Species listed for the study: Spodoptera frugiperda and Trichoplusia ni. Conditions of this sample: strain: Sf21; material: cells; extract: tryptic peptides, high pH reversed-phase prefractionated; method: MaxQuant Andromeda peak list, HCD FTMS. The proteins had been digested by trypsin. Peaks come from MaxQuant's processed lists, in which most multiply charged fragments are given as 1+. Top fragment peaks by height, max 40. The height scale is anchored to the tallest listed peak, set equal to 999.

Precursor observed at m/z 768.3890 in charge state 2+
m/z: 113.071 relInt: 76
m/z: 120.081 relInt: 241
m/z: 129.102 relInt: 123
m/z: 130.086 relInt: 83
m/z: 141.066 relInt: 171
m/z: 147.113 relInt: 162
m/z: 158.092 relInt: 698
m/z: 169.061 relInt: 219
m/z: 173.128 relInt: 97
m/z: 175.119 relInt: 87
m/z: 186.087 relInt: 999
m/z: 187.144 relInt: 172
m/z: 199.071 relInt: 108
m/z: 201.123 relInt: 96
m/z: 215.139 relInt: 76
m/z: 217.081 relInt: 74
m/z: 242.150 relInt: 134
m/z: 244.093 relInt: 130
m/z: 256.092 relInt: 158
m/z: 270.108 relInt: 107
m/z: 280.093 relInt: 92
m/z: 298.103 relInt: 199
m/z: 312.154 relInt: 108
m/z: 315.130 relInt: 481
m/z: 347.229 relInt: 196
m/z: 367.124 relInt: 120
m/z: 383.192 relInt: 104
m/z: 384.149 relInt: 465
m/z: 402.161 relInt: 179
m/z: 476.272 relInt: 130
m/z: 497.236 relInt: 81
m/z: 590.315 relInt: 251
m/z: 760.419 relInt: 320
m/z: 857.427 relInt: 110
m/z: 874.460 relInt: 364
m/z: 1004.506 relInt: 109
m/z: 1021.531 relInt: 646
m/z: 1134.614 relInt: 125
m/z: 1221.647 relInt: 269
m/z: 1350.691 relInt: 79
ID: NAESIFNGLNESLK
Certainty: 0.99
Modifications: none
Molecular formula: C66H106N18O24
Precursor mass error: +0.5 ppm
Bonds covered: 10 of 13
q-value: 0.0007
Neutral mass: 1534.763 Da
Order not fixed by the main ion series: N1-A2, G8-L9, S12-L13
Peak labels:
immonium F 120.081
y1-H2O 129.102
y1-NH3 130.086
y1 147.113
a2 158.092
b2-NH3 169.061
int. SI-CO 173.128
b2 186.087
int. ES-H2O 199.071
int. SI 201.123
int. ES 217.081
int. NE 244.093
b3-NH3 298.103
b3 315.130
y3 347.229
b4-H2O 384.149
b4 402.161
y4 476.272
b5-H2O 497.236
y5 590.315
y7 760.419
y8 874.460
y9-NH3 1004.506
y9 1021.531
y10 1134.614
y11 1221.647
y12 1350.691